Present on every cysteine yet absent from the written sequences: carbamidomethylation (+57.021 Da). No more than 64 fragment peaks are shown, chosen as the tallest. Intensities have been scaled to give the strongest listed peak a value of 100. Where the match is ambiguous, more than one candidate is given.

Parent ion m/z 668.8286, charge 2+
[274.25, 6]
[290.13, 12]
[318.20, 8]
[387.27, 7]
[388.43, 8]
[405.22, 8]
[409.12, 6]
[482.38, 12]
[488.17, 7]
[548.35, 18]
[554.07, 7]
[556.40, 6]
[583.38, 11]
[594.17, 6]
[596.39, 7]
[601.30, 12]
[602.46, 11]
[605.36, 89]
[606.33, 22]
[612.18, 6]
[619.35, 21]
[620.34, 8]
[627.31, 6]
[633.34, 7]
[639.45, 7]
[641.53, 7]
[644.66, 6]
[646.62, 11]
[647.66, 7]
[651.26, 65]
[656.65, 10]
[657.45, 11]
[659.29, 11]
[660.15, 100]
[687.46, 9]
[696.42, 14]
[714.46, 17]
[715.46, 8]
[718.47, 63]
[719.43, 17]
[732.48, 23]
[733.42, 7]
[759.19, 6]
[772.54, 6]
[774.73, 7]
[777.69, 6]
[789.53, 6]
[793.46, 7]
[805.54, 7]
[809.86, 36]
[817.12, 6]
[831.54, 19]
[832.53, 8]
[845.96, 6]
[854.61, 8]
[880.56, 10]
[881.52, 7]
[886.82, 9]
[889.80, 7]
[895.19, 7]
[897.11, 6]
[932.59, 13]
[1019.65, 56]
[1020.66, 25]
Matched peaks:
290.13  a2
318.20  b2
387.27  b3-H2O
388.43  y4
405.22  b3
548.35  y5
601.30  b5-H2O
605.36  y6
606.33  y6 M+1
619.35  b5
620.34  b5 M+1
660.15  p-H2O 2+
714.46  b6-H2O
715.46  b6-H2O M+1
718.47  y7
719.43  y7 M+1
732.48  b6
733.42  b6 M+1
789.53  b7
831.54  y8
832.53  y8 M+1
932.59  y9
1019.65  y10
1020.66  y10 M+1
Likeliest peptide: WMSTLLGCAAAR, 0.99
Intensity explained: 59%
Bond coverage: 7 of 11
Observed mass: 1335.643 Da

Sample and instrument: Experimental condition: organism: Homo sapiens; material: ancient dental calculus; protein fraction: insoluble (GuHCl). Proteins were subjected to digestion with trypsin. Fragment tolerance: 0.5 m/z.